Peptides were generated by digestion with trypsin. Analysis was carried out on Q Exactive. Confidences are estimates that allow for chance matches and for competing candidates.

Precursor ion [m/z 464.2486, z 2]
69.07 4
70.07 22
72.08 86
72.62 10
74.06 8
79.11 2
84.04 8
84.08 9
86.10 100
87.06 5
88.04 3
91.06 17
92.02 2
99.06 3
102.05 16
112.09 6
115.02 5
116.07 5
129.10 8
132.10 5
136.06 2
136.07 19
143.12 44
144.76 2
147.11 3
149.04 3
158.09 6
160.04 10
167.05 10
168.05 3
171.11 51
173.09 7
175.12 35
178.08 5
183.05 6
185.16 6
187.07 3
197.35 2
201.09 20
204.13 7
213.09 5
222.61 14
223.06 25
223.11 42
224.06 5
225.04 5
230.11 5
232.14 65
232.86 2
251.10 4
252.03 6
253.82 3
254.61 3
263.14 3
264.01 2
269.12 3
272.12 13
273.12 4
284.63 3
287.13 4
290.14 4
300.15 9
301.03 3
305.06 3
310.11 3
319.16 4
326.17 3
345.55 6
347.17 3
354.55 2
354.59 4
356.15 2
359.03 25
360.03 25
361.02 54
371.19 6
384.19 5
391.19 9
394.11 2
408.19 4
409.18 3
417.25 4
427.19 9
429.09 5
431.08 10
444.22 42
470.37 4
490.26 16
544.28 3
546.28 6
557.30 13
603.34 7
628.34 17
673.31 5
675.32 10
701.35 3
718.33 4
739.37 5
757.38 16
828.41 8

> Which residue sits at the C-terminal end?
Arginine (R)

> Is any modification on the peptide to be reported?
No, none to report.

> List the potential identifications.
VAEALPDGR
ID confidence: 99%
Other candidates: none

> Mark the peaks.
imm. L/I: 86.10
imm. V: 72.08
y2: 232.14
b2: 171.11
a2: 143.12
y4: 444.22
y1: 175.12
imm. P: 70.07
internal-AE: 201.09
y6: 628.34
y7: 757.38
imm. E: 102.05
y4^2+: 222.61
y5: 557.30
internal-AEA: 272.12
y4-17: 427.19
b3: 300.15
imm. E-18: 84.04
y8: 828.41
internal-AE-28: 173.09
imm. R-17: 112.09
b4: 371.19
y1-17: 158.09
y7-18: 739.37
internal-PD: 213.09
internal-LPD: 326.17
y3: 347.17
imm. D: 88.04

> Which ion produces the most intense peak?
The peak at m/z 86.10 comes from imm. L/I, that is, the immonium ion of leucine or isoleucine.

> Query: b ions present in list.
b2, b3 and b4.

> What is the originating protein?
Putative ATPase, AAA family (NITMOv2_0800, A0A0K2G8G9), residues 153 to 161.

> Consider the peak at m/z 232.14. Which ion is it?
That's y2 at m/z 232.14, in other words the last 2 residues (GR), charge 1+.